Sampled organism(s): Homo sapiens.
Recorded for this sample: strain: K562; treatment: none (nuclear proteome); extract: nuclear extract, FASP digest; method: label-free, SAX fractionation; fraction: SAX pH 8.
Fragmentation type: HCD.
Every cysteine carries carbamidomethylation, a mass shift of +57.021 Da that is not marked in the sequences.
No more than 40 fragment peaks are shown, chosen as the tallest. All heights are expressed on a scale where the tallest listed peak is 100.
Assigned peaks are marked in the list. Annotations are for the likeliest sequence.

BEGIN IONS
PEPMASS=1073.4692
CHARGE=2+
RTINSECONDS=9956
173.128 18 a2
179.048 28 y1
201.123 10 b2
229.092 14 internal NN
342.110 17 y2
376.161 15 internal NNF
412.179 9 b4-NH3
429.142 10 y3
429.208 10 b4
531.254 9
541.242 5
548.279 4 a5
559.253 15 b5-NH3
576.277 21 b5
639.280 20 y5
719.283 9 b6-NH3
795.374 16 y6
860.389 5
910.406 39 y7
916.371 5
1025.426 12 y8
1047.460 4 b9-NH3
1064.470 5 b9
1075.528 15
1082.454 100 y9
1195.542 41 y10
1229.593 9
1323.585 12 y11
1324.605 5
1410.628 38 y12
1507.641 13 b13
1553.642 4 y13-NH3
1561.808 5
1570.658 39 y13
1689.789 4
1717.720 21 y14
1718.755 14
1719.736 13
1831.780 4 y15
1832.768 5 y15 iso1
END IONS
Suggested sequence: SLNNFCSQIGDDRPISYC (secure, 99%)
Modified residues: only the fixed ones; Elemental formula: C89H136N26O32S2; Theoretical neutral mass: 2144.9255 Da; Mass error: -0.8 ppm; Backbone bonds with an ion: 15 of 17; From protein: U4/U6 small nuclear ribonucleoprotein Prp4 (PRPF4, O43172); Position in protein: 220-237; Species: Homo sapiens; Measured neutral mass: 2144.924 Da